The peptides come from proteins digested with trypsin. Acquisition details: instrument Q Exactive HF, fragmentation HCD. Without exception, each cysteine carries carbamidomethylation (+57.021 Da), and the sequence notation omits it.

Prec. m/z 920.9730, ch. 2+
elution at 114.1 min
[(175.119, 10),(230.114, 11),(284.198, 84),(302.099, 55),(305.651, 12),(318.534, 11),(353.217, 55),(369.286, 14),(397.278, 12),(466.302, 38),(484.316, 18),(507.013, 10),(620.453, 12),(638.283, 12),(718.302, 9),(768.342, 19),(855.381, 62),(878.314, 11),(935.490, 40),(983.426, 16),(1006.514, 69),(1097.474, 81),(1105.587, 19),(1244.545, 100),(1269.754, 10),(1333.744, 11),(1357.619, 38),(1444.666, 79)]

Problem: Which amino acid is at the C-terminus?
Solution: It is arginine (R).

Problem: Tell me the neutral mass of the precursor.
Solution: The calculation (m/z − 1.00728) × 2 returns 1839.931 Da.

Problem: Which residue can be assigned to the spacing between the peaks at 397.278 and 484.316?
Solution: Subtraction gives 87.038, which matches the residue mass of serine (S) (87.032).

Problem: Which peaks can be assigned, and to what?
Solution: y1 +R at 175.119; y6 at 768.342; y7 +S at 855.381; y8 +Q at 983.426; y9 +N at 1097.474; y10 +F at 1244.545; y11 +L at 1357.619; y12 +S at 1444.666; b3 +LGL at 284.198; b4 +L at 397.278; b5 +S at 484.316; b5-H2O at 466.302; a4 at 369.286

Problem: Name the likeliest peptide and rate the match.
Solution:
#1 LGLLSLFNQSGMNYQR 99%

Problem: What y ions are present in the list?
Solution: y1, y6, y7, y8, y9, y10, y11 and y12.

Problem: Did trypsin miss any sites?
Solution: It has none.

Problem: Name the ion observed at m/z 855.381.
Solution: The ion at m/z 855.381 is y7, corresponding to the last 7 residues (SGMNYQR), charge 1+.

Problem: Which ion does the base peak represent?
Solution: The annotation at m/z 1244.545 is y10, which stands for the last 10 residues (FNQSGMNYQR), charge 1+.